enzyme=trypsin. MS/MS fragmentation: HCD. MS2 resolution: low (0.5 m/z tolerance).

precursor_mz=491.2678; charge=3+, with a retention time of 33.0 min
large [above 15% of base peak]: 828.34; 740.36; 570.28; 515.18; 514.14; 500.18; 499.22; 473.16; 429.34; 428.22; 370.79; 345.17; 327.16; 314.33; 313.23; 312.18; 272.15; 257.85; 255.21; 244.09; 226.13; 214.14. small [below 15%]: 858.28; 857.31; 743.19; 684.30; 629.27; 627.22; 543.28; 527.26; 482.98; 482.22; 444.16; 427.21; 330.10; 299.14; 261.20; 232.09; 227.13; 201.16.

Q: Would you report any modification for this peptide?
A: No, none to report.

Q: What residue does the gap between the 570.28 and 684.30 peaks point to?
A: A gap of 114.02 fits asparagine (N), residue mass 114.04.

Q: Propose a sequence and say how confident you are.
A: SGSIVTVGSNAAGVPR
How sure: 0.99
Other possibilities: -

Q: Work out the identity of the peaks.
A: 272.15 y(2) +PR | 428.22 y(4) +GV | 499.22 y(5) +A | 570.28 y(6) +A | 684.30 y(7) +N | 828.34 y(9) +GS | 232.09 b(3) +SGS | 345.17 b(4) +I | 444.16 b(5) +V | 482.22 y(5)-NH3 | 327.16 b(4)-H2O | 527.26 b(6)-H2O | 429.34 y(4)+i | 500.18 y(5)+i